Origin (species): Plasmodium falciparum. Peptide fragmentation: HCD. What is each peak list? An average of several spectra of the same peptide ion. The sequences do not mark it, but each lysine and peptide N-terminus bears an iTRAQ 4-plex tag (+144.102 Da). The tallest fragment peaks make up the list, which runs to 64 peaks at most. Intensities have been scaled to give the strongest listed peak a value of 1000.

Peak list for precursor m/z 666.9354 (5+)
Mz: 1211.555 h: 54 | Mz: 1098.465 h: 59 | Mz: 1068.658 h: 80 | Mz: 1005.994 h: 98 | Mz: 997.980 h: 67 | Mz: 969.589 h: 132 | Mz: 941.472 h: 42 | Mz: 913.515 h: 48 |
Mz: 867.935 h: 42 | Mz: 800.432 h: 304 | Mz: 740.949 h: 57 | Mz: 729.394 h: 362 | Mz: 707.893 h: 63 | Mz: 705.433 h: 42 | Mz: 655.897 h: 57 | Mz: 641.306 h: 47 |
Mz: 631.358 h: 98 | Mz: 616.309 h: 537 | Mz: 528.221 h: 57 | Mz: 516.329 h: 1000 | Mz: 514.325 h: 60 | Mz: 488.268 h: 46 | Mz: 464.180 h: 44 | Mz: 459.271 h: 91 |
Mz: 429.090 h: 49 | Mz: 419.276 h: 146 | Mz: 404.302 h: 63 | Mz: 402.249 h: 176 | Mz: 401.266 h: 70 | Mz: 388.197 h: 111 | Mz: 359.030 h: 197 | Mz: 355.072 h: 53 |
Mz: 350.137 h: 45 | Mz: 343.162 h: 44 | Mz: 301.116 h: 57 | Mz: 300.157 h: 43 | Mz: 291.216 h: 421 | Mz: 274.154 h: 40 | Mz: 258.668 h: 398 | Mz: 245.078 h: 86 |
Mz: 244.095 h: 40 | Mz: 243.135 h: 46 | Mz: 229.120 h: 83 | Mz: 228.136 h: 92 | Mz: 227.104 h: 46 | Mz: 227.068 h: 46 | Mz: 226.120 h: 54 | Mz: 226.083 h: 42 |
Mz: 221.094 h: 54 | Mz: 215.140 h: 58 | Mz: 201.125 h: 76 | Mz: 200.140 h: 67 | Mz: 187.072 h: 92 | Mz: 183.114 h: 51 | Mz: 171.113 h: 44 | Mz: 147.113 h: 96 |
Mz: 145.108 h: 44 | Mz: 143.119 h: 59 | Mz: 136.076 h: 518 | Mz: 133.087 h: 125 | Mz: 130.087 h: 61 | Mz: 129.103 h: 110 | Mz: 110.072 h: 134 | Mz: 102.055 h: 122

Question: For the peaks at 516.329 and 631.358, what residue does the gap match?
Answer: A difference of 115.029 is observed; it matches aspartate (D), residue mass 115.027.

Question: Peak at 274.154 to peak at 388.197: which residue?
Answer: A gap of 114.043 fits asparagine (N), residue mass 114.043.

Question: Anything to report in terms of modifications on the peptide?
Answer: No modification to report.

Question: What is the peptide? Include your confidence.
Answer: ENVELALNNNDIHNFEIYGENLDPQK, secure

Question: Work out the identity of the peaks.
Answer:
* 291.22 = y1
* 419.28 = y2
* 516.33 = y3
* 258.67 = y3^2
* 631.36 = y4
* 274.15 = b1
* 388.20 = b2
* 616.31 = b4
* 729.39 = b5
* 800.43 = b6
* 913.52 = b7
* 867.94 = b14^2
* 941.47 = b15^2
* 1005.99 = b16^2
* 401.27 = y2-H2O
* 402.25 = y2-NH3
* 459.27 = a3
* 187.07 = internal-GE
* 200.14 = internal-LN-CO
* 201.13 = internal-VE-CO
* 215.14 = internal-EL-CO
* 221.09 = internal-YG
* 226.08 = internal-EN-H2O
* 226.12 = internal-PQ
* 228.14 = internal-LN
* 229.12 = internal-VE
* 243.14 = internal-EL
* 244.10 = internal-EN
* 301.12 = internal-GEN
* 343.16 = internal-NVE
* 350.14 = internal-YGE
* 464.18 = internal-YGEN
* 528.22 = internal-HNFE
* 102.06 = imm E
* 110.07 = imm H
* 136.08 = imm Y
* 145.11 = tag ion

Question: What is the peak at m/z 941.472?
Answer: m/z 941.472 is b15^2: the first 15 residues (ENVELALNNNDIHNF), charge 2+.

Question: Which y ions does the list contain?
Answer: y1, y2, y3 and y4.

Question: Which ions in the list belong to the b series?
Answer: b1, b2, b4, b5, b6, b7, b14, b15 and b16.